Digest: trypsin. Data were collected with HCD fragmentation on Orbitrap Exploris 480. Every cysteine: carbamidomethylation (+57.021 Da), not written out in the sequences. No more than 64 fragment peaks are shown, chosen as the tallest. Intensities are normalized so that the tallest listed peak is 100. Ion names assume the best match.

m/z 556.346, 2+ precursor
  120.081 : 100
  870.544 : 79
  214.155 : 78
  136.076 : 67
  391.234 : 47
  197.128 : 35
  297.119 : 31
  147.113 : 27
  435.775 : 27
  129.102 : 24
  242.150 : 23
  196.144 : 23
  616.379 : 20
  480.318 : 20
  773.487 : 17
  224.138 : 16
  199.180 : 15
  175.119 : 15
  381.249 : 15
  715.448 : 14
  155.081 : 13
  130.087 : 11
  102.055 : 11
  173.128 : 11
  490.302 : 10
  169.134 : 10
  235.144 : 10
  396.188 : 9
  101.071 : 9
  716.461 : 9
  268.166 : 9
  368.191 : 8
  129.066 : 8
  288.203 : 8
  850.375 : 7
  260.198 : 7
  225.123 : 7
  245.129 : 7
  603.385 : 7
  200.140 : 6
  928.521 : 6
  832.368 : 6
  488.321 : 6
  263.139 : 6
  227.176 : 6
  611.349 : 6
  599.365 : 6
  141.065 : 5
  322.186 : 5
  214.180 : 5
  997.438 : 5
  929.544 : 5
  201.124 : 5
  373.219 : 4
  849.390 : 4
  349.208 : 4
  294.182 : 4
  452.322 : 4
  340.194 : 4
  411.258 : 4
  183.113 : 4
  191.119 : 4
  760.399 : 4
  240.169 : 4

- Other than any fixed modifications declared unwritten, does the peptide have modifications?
  None.

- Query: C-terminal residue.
  That is lysine (K).

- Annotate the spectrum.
  y1 +K	147.11
y2 +F	294.18
y3 +P	391.23
y4 +V	490.30
y5 +I	603.39
y7 +GL	773.49
y8 +P	870.54
y8^2	435.78
b2 +QL	242.15
y1-H2O	129.10
y1-NH3	130.09
b2-H2O	224.14
b2-NH3	225.12
a1	101.07
a2	214.16
int(PG)	155.08
int(VP-CO)	169.13
int(VP)	197.13
int(LI-CO)	199.18
int(LI)	227.18
int(PF)	245.13
int(LPG)	268.17
int(LPGL)	381.25
int(PGLIV)	480.32
immonium F	120.08

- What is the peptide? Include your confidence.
  1. QLPGLIVPFK (99%)

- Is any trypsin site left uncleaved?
  Missed cleavages: none.

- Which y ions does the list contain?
  y1, y2, y3, y4, y5, y7 and y8.

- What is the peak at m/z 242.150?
  mz=242.150; ion=b2; description=the first 2 residues (QL), charge 1+

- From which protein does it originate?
  RNA pyrophosphohydrolase (rppH, Q1MA63, Rhizobium johnstonii), residues 147 to 156; it is shared, with other genes numbering 2.